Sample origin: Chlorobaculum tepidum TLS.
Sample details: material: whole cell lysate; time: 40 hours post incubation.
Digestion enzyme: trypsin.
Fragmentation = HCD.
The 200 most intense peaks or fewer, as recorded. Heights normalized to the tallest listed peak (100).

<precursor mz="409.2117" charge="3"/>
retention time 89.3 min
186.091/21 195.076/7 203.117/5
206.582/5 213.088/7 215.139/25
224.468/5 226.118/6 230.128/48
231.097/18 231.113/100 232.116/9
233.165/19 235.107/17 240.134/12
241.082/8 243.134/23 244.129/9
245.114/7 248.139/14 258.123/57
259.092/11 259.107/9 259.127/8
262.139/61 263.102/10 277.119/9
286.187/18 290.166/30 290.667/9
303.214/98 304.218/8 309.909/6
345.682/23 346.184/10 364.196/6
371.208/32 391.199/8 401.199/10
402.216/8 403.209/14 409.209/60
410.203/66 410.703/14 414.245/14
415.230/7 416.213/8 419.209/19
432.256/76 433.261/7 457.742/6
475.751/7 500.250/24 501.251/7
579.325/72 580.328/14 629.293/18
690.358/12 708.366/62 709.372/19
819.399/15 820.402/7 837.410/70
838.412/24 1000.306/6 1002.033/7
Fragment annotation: y(2) +KR (303.214), y(3) +E (432.256), y(4) +F (579.325), y(4)++ (290.166), y(5) +E (708.366), y(6) +E (837.410), y(6)++ (419.209), y(7)++ +I (475.751), y(2)-NH3 (286.187), y(3)-H2O (414.245), y(3)-NH3 (415.230), y(5)-H2O (690.358), y(5)-H2O++ (345.682), y(6)-H2O (819.399), b(2)-H2O (258.123), b(2)-NH3 (259.107), b(3)-H2O (371.208), b(4)-H2O (500.250), b(5)-H2O (629.293), a(2) (248.139), parent-H2O+++ (403.209), parent+++ (409.209), internal IE-CO (215.139), internal EE-CO (231.097), internal EE-H2O (241.082), internal IE (243.134), internal EE (259.092), internal EF (277.119), b(2)-H2O 13C (259.127), y(4)++ 13C (290.667), y(2) 13C (304.218), y(5)-H2O++ 13C (346.184), y(3) 13C (433.261), b(4)-H2O 13C (501.251), y(4) 13C (580.328), y(5) 13C (709.372), y(6)-H2O 13C (820.402), y(6) 13C (838.412)
Leading candidate: QFIEEFEKR
Estimated confidence: 99%
Modified residues: none
Error: -0.5 ppm
Explained intensity: 66%
Bonds covered: 6 of 8
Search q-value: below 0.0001
Source protein: C_GCAxxG_C_C family protein (CT0642, Q8KEP4)
Order not fixed by the main ion series: Q1-F2, K8-R9